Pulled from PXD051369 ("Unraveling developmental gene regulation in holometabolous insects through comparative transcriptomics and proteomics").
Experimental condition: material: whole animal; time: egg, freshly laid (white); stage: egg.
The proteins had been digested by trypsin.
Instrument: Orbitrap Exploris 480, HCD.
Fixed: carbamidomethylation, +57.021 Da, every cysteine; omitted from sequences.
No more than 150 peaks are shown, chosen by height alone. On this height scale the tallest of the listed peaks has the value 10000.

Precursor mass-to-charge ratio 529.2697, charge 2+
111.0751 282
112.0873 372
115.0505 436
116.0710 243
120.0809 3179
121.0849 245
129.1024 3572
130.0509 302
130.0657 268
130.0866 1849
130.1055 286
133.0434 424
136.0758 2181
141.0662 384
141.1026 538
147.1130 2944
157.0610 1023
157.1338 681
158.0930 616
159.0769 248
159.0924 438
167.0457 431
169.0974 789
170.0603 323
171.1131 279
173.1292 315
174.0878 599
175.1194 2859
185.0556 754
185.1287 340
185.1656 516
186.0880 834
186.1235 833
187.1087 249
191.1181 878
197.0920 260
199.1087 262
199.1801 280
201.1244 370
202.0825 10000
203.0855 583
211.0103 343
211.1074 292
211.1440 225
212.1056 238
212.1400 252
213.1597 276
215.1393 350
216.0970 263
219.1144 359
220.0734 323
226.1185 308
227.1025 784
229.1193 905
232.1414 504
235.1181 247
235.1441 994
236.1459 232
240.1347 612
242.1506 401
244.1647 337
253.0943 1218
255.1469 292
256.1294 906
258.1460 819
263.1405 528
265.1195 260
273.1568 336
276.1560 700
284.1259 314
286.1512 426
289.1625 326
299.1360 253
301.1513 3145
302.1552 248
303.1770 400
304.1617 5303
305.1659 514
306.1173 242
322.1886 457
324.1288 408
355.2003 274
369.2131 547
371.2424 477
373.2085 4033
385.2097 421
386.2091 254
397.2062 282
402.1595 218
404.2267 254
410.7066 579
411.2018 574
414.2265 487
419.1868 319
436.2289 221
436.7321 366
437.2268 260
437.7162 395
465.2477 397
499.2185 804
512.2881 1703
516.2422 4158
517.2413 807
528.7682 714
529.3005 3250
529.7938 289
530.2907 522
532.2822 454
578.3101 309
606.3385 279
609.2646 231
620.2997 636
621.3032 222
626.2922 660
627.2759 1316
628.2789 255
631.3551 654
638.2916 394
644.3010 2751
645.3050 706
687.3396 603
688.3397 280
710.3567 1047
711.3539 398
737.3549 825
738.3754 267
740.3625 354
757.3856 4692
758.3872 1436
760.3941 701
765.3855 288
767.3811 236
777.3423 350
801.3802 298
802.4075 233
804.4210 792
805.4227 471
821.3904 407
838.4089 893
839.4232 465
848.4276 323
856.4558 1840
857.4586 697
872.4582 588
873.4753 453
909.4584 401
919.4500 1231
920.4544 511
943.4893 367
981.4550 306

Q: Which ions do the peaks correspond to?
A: 175.1194 y1 | 304.1617 y2 | 419.1868 y3 | 516.2422 y4 | 644.3010 y5 | 757.3856 y6 | 856.4558 y7 | 202.0825 b2 | 301.1513 b3 | 158.0930 y1-NH3 | 286.1512 y2-H2O | 402.1595 y3-NH3 | 499.2185 y4-NH3 | 626.2922 y5-H2O | 627.2759 y5-NH3 | 740.3625 y6-NH3 | 839.4232 y7-NH3 | 185.0556 b2-NH3 | 284.1259 b3-NH3 | 397.2062 b4-NH3 | 737.3549 b7-NH3 | 174.0878 a2 | 273.1568 a3 | 185.1656 internal-VL-CO | 213.1597 internal-VL | 226.1185 internal-QP | 242.1506 internal-LQ | 112.0873 immonium R-NH3 | 203.0855 b2 13C | 302.1552 b3 13C | 305.1659 y2 13C | 517.2413 y4 13C | 628.2789 y5-NH3 13C | 645.3050 y5 13C | 758.3872 y6 13C | 857.4586 y7 13C

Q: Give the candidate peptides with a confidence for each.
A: SNVLQPDER
Estimated probability: 0.99
Alternatives: -

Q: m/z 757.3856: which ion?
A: The m/z 757.3856 peak is y6, meaning the last 6 residues (LQPDER), charge 1+.

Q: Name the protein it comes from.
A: AAA+ ATPase domain-containing protein (101745802, A0A8R1WFB2), residues 531 to 539.